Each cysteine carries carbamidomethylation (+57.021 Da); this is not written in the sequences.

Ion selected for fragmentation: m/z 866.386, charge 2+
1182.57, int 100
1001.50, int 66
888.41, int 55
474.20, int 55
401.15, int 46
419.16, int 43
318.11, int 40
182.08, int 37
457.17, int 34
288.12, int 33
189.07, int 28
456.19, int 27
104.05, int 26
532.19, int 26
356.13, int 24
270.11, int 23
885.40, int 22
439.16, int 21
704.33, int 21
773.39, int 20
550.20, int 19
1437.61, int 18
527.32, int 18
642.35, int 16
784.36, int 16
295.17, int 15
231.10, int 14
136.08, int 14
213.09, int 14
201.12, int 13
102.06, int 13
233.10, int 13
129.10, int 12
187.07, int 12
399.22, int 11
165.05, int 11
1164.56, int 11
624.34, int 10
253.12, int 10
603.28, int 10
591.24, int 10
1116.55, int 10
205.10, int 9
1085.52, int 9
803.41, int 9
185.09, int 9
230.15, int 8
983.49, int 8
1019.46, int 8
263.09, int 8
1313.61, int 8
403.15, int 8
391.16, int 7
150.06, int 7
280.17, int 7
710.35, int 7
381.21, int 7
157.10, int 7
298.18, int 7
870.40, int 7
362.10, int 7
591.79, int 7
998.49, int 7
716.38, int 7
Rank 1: MGETMPSITKDMDLY (near certain)
Mods: none
Formula: C73H118N16O26S3
Calculated monoisotopic mass: 1730.7565 Da
Matched intensity: 61%
Backbone bonds with an ion: 10 of 14
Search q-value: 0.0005
From protein: Methylmalonate-semialdehyde/malonate-semialdehyde dehydrogenase [acylating], mitochondrial (ALDH6A1, Q02252)
Residues: 156-170
Protein's organism: Homo sapiens
Neutral mass: 1730.757 Da
Specificity: one end was not made by the enzyme
Matched peaks: 102.06 imm E; 104.05 imm M; 136.08 imm Y; 157.10 internal PS-CO; 182.08 y(1); 185.09 internal PS; 187.07 internal GE; 189.07 b(2); 201.12 internal SI; 205.10 internal TM-CO; 213.09 internal ET-H2O; 230.15 internal TK; 231.10 internal ET; 233.10 internal TM; 270.11 internal GET-H2O; 280.17 internal PSI-H2O; 288.12 internal GET; 295.17 y(2); 298.18 internal PSI; 318.11 b(3); 362.10 internal DMD; 391.16 a(4); 399.22 internal PSIT; 401.15 b(4)-H2O; 419.16 b(4); 527.32 internal PSITK; 532.19 b(5)-H2O; 550.20 b(5); 591.79 y(10)^2; 642.35 internal PSITKD; 784.36 y(6); 885.40 y(7); 998.49 y(8); 1085.52 y(9); 1164.56 y(10)-H2O; 1182.57 y(10); 1313.61 y(11); 1437.61 b(13)

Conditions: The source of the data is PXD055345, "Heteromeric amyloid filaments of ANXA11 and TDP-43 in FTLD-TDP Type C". Sample organism: Homo sapiens. The sample: material: prefrontal cortex, sarkosyl-insoluble filament extract; clinical group: FTLD-TDP type C; extract: sarkosyl-insoluble, chymotrypsin digest; fraction: 3. Digestion enzyme: chymotrypsin. Which instrument and fragmentation? Q Exactive Plus and HCD.